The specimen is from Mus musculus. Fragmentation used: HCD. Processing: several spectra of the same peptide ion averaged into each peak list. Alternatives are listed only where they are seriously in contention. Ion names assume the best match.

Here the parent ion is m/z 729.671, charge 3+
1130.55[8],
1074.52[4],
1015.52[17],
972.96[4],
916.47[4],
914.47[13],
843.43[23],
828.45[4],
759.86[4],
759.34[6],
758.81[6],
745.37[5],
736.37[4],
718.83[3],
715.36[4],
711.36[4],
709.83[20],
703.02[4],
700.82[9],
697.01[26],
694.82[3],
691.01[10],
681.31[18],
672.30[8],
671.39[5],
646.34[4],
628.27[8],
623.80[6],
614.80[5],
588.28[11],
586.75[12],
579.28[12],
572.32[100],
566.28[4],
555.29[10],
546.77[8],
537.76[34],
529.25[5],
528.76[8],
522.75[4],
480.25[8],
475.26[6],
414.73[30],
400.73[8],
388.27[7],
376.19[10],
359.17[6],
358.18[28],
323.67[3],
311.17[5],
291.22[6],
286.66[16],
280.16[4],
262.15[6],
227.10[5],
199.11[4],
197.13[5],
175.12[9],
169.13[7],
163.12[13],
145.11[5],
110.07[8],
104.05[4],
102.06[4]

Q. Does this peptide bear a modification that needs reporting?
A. Yep: an iTRAQ 4-plex tag on the N-terminus and phosphorylation on S6.

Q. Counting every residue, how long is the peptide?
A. 19 residues long.

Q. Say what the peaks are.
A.
m/z 175.12: y1+
m/z 262.15: y2+
m/z 376.19: y3+
m/z 475.26: y4+
m/z 572.32: y5+
m/z 286.66: y5++
m/z 671.39: y6+
m/z 843.43: y8+
m/z 914.47: y9+
m/z 1015.52: y10+
m/z 1130.55: y11+
m/z 280.16: b4++
m/z 646.34: b5+
m/z 323.67: b5++
m/z 586.75: b9++
m/z 758.81: b13++
m/z 358.18: y3-H2O+
m/z 359.17: y3-NH3+
m/z 555.29: y5-NH3+
m/z 715.36: b6-H3PO4+
m/z 828.45: b7-H3PO4+
m/z 414.73: b7-H3PO4++
m/z 480.25: b8-H3PO4++
m/z 1074.52: b9-H3PO4+
m/z 537.76: b9-H3PO4++
m/z 588.28: b10-H3PO4++
m/z 628.27: b10-H2O++
m/z 623.80: b11-H3PO4++
m/z 681.31: b12-H3PO4++
m/z 709.83: b13-H3PO4++
m/z 697.01: p-H3PO4+++
m/z 169.13: int VP-CO
m/z 197.13: int VP
m/z 311.17: int PVN
m/z 104.05: immonium M
m/z 145.11: intact tag

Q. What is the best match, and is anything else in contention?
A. [+144.1021]-GSNRSS[+79.9663]LMDTADGVPVNSR
Conf.: 95%

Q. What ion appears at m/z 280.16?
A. The peak at m/z 280.16 is b4++: the first 4 residues (GSNR), charge 2+.

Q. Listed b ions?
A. b4, b5, b9 and b13.

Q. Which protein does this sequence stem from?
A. Disco-interacting protein 2 homolog B (Dip2b, Q3UH60), residues 251 to 269.